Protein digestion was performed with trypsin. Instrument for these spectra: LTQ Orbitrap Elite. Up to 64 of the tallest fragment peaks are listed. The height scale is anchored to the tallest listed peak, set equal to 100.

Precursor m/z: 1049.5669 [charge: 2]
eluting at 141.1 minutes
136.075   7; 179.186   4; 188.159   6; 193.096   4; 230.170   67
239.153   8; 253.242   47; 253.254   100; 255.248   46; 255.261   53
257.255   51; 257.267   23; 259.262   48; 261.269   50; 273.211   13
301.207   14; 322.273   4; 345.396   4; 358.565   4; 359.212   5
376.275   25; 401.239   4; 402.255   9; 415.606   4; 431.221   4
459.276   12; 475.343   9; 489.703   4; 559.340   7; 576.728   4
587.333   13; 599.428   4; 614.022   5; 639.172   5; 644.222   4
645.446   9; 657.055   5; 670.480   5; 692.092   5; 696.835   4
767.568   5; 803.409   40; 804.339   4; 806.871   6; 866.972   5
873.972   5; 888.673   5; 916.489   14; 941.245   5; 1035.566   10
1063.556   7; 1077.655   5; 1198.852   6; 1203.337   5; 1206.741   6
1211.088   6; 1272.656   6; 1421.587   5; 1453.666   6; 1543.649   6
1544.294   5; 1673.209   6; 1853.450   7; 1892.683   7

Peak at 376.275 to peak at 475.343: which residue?
Gap: 99.068 | Match: valine (V) | Residue mass: 99.068

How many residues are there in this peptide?
Number of residues: 16.

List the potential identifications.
{"(+229.16)-ATGQTDLFGMSDAVVK(+229.16)": "almost certain, 99%"}

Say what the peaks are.
230.170  tag ion
273.211  a(1)
301.207  b(1)
376.275  y(1)
402.255  b(2)
459.276  b(3)
475.343  y(2)
559.340  a(4)
587.333  b(4)
645.446  y(4)
803.409  b(6)
916.489  b(7)
1035.566  y(8)
1063.556  b(8)
1453.666  b(12)

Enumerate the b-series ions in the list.
b1, b2, b3, b4, b6, b7, b8 and b12.

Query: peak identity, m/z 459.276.
At m/z 459.276 the ion is b(3), which denotes the first 3 residues (ATG), charge 1+.